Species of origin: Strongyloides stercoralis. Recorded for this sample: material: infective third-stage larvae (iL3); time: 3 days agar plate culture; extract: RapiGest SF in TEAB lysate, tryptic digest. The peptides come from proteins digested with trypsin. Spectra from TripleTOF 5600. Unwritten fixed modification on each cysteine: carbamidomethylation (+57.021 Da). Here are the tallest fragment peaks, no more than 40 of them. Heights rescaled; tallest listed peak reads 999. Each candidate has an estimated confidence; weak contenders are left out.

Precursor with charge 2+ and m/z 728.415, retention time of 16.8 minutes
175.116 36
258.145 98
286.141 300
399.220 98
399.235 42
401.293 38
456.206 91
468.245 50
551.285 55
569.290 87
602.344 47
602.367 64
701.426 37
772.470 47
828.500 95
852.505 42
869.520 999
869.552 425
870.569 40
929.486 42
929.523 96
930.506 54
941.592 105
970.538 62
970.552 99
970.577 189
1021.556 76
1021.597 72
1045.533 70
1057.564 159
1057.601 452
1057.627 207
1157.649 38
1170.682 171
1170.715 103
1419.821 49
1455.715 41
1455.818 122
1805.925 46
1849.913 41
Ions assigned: 175.116 (y1); 401.293 (y3); 602.367 (y5); 701.426 (y6); 772.470 (y7); 869.520 (y8); 970.577 (y9); 1057.601 (y10); 1170.682 (y11); 286.141 (b3); 399.220 (b4); 852.505 (y8-NH3); 468.245 (b5-H2O); 569.290 (b6-H2O); 258.145 (a3); 1455.818 (parent)
Potential peptides: {"DGILSTPAVSNLIR": "99%"}
Modifications: none | Intensity explained: 57% | Bond coverage: 9 of 13 | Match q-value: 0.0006 | Order taken from the database: D1-I3, S10-N11